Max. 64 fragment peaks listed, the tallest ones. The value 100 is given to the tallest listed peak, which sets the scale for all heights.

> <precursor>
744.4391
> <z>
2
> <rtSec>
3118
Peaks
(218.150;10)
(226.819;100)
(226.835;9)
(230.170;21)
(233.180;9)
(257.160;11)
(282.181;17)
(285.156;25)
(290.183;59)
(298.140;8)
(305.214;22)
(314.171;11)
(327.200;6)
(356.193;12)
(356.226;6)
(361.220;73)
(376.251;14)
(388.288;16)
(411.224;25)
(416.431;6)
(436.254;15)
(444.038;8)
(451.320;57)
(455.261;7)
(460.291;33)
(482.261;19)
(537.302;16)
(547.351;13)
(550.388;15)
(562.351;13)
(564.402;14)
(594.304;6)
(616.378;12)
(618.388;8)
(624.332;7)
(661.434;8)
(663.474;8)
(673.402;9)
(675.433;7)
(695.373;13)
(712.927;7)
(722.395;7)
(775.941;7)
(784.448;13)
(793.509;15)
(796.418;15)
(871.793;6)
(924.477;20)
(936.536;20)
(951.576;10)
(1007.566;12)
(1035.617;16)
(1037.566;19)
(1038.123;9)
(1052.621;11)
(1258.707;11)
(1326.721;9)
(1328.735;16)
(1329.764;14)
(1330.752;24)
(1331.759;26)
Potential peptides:
* [TMTpro]-MTSATQIK[TMTpro], probability 0.99
Monoisotopic mass: 1486.8674 Da; Cleavages seen: 7 of 7; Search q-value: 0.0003; Source protein: 1,4-dihydroxy-2-naphthoate octaprenyltransferase (menA, Q6MQC8); Protein's organism: Bdellovibrio bacteriovorus; Precursor neutral mass: 1486.864 Da
Fragment annotation:
mz,ion
451.320,y(1)+
305.214,intact tag
924.477,b(6)+
1037.566,b(7)+
537.302,b(2)+
436.254,b(1)+
793.509,y(4)+
796.418,b(5)+
564.402,y(2)+
695.373,b(4)+
1052.621,y(7)+
951.576,y(6)+
624.332,b(3)+
675.433,y(3)-NH3+

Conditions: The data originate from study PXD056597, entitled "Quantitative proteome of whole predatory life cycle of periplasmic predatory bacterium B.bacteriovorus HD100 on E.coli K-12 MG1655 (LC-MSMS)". The biological source of the sample is Bdellovibrio bacteriovorus HD100. Sample conditions: strain: HD100 and K-12 MG1655; material: cell pellet; genotype: wild type; medium: Ca/HEPES buffer. The peptides result from digestion with trypsin. Mass spectrometer: Orbitrap Fusion Lumos.